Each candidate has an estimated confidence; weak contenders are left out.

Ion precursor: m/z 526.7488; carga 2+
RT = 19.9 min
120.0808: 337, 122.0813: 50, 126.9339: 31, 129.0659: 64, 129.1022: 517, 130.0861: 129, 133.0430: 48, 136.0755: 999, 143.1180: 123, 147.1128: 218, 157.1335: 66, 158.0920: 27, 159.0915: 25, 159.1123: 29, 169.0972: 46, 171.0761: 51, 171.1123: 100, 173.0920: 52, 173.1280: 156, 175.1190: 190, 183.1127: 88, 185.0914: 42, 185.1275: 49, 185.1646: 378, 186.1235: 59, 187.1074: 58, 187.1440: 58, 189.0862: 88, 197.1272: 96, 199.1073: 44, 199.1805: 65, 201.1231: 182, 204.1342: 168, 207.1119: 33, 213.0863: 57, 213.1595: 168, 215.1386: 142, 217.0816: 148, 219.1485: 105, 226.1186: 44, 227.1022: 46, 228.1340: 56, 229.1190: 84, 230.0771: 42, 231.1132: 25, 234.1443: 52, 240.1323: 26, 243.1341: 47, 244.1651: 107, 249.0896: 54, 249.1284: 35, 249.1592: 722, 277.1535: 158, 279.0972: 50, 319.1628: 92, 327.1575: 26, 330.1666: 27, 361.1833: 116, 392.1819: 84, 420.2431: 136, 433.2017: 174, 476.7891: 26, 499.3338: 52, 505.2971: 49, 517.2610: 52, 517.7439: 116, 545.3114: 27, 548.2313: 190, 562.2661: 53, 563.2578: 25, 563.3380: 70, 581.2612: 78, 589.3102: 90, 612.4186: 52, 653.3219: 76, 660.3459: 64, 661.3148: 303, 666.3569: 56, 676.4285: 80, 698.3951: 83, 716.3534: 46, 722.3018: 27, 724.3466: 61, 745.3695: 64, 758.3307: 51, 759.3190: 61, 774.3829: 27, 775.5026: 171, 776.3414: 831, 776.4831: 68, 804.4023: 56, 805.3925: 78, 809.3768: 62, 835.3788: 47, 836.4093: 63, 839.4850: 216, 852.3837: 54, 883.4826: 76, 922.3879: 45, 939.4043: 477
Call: IYDLDNDGK
Match probability: 99%
Lower-ranked matches: none in contention
Mods: none
Elemental formula: C45H69N11O18
Protein match: Calcineurin B-likeous protein 1 (Chp1, A0A2B4RL37)
Measured neutral mass: 1051.483 Da
Residues the ladder does not order: none
Interpreted peaks: 129.1022 y1-H2O, 130.0861 y1-NH3, 136.0755 imm(Y), 147.1128 y1, 186.1235 y2-H2O, 187.1074 y2-NH3, 201.1231 DL-CO internal, 204.1342 y2, 229.1190 DL internal, 230.0771 DN internal, 249.1592 a2, 277.1535 b2, 279.0972 YD internal, 319.1628 y3, 392.1819 b3, 433.2017 y4, 517.7439 precursor-H2O^2+, 548.2313 y5, 661.3148 y6, 758.3307 y7-H2O, 759.3190 y7-NH3, 776.3414 y7, 939.4043 y8

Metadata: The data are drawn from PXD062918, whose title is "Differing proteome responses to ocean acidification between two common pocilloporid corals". organism=Stylophora pistillata. The sample: material: whole body tissue; treatment: seawater pCO2 ~940 ppm; time: 62 days; medium: seawater at 28 C; method: Q Exactive HF, label-free. The proteins were cleaved with trypsin. Ion dissociation was performed by HCD.